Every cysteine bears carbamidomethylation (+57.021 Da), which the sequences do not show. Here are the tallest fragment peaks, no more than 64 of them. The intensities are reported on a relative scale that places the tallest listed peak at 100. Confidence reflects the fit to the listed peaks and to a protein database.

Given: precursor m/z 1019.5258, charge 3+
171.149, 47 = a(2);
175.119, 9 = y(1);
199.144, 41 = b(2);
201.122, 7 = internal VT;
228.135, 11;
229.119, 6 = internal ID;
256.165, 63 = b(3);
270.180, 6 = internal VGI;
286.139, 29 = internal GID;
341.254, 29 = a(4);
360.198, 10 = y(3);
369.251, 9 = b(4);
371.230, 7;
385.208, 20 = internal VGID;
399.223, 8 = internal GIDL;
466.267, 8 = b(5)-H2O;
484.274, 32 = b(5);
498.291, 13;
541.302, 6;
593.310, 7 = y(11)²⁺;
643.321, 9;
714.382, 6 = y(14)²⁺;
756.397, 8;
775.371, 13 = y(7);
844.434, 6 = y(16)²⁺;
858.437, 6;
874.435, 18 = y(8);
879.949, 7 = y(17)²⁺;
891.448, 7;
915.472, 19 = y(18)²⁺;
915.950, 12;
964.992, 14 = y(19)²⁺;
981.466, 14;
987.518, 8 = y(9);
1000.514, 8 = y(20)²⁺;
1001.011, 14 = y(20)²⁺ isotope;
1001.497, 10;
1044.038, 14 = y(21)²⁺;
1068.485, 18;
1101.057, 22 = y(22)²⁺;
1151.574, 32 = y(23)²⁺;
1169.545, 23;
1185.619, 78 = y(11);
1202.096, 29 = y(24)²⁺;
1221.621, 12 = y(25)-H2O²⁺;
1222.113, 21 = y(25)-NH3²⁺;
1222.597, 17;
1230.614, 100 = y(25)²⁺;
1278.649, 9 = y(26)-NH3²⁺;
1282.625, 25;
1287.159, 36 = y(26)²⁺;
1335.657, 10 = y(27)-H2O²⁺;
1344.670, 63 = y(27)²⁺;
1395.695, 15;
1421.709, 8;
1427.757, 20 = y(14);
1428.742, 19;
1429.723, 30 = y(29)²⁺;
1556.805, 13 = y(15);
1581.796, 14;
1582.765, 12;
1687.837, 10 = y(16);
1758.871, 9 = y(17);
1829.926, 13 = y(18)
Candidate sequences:
#1 VVGIDLGTTNSAVAAMEGGKPTIVTNAEGQR (99%)
PTMs: none
Precursor mass error: -1.7 ppm
Share of listed intensity explained: 79%
Bonds covered: 22 of 30
Neutral mass: 3055.556 Da
Stretches of unproven order: G18-K20, P21-T22, T25-E28, G29-Q30

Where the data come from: The biological source of the sample is Nicotiana benthamiana. The study asks how TOR kinase regulates the chloroplast ppGpp synthase RSH3. Proteomic runs in Nicotiana benthamiana leaves test proximity labelling of proteins by TurboID-LST8 against a TurboID-YFP control (with or without co-expressed RSH3-GFP, 30 min or 2 h biotin). They also map phosphosites on immunoprecipitated RSH3 N-terminal region-GFP after TOR inhibition with AZD-8055 or a mock control. Digestion was done with trypsin. Fragment spectra were generated by HCD and measured on Q Exactive.